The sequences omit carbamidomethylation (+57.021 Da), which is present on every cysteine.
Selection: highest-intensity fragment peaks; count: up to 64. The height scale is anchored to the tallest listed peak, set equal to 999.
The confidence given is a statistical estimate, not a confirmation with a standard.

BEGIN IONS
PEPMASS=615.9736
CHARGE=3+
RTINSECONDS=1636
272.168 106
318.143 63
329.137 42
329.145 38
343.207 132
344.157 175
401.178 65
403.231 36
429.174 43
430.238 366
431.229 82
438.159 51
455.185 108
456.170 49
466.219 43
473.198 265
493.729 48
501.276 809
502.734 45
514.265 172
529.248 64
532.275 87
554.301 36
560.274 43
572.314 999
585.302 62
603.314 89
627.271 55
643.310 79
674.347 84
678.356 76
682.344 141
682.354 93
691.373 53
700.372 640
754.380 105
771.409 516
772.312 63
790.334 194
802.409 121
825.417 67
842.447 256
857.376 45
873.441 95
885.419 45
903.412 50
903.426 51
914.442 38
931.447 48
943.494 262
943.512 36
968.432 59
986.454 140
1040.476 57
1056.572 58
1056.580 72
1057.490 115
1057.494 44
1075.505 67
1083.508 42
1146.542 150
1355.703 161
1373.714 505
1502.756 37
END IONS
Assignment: GSAQEPGYLTAAQAASAPR
Estimated confidence: confident
Could also be: n/a
Molecular formula: C78H124N24O28 | Theoretical neutral mass: 1844.9017 Da | Precursor error: -1.5 ppm | Matched intensity: 77% | Bond coverage: 13 of 18 | Source protein: TonB-dependent receptor (CCNA_01859, A0A0H3C8C8) | Protein's organism: Caulobacter vibrioides | Precursor neutral mass: 1844.899 Da | Order not shown by the fragments: G1-Q4, P6-G7, P18-R19
Assigned peaks: 572.31 [y6], 501.28 [y5], 700.37 [y7], 771.41 [y8], 1373.71 [y14], 430.24 [y4], 473.20 [b5], 943.49 [y10], 842.45 [y9], 790.33 [b8], 344.16 [b4], 1355.70 [y14-H2O], 1146.54 [b12], 986.45 [b10-H2O], 343.21 [y3], 455.19 [b5-H2O], 272.17 [y2], 754.38 [y8-NH3], 603.31 [internal PGYLTA], 532.28 [internal PGYLT], 431.23 [internal PGYL], 678.36 [y14-H2O++], 1056.58 [y11], 825.42 [y9-NH3], 1075.51 [b11], 318.14 [internal PGY], 627.27 [b7], 903.43 [b9], 456.17 [b5-NH3], 1057.49 [b11-H2O], 329.15 [internal AQE], 1502.76 [y15], 554.30 [y6-H2O]

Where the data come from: Sample origin: Caulobacter vibrioides NA1000. Experimental condition: strain: NA1000; medium: PYE. Digestion: trypsin. The instrument in this experiment was timsTOF Pro.